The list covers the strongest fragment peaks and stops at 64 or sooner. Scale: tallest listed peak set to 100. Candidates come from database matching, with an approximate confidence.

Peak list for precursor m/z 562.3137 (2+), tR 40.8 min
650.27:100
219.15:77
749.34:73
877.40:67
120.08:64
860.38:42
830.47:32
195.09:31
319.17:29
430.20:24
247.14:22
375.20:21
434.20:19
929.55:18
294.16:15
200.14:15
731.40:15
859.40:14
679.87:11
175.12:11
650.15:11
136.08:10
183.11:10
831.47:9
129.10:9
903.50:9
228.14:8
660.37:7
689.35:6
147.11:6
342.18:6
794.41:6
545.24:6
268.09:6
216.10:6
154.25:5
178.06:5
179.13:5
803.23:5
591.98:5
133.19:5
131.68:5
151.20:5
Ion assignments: 175.12 y1, 195.09 b2, 294.16 b3, 342.18 y3-NH3, 660.37 y6, 731.40 y7, 830.47 y8, 929.55 y9
Ranking:
* GHVVATSLPSR (0.99)
Formula: C48H82N16O15; Theoretical neutral mass: 1122.6146 Da; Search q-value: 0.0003; Source protein: Sialoadhesin (Siglec1, Q62230); Taxon: Mus musculus

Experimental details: Source organism: Mus musculus. The peptides come from proteins digested with trypsin. These are HCD spectra acquired on Orbitrap Exploris 480.